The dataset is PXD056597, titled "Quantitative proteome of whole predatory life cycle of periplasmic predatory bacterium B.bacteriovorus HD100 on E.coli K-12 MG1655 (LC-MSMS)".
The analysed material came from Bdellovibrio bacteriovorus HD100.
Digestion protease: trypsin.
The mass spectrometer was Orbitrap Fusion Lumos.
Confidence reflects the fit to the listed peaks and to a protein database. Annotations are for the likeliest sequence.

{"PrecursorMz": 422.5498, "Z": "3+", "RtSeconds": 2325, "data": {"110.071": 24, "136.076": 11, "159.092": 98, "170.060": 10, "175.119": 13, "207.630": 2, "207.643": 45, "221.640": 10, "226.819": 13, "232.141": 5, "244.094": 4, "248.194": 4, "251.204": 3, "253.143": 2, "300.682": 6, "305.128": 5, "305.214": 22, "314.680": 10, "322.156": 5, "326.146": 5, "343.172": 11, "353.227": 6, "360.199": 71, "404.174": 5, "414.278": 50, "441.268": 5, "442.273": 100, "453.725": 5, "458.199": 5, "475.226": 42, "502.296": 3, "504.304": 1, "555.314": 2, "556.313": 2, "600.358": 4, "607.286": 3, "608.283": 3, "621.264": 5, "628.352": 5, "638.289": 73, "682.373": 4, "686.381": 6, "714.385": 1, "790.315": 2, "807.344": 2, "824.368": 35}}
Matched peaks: 175.119 (y1 +R) | 232.141 (y2 +G) | 360.199 (y3 +Q) | 475.226 (y4 +D) | 638.289 (y5 +Y) | 824.368 (y6 +W) | 442.273 (b1 +[TMTpro]-H) | 221.640 (b1^2) | 628.352 (b2 +W) | 314.680 (b2^2) | 453.725 (b4^2 +YD) | 343.172 (y3-17) | 458.199 (y4-17) | 621.264 (y5-17) | 807.344 (y6-17) | 404.174 (y6-17^2) | 414.278 (a1) | 600.358 (a2) | 244.094 (internal DQ) | 110.071 (Imm-H) | 136.076 (Imm-Y) | 159.092 (Imm-W) | 305.214 (intact tag)
Matches:
  [TMTpro]-HWYDQGR (99%)
PTMs: a TMTpro tag on the N-terminus
Theoretical neutral mass: 1264.6274 Da
Precursor mass error: +0.2 ppm
Explained intensity: 82%
Cleavages seen: 6 of 6
Species: Bdellovibrio bacteriovorus
Observed mass: 1264.628 Da
Order not fixed by the main ion series: none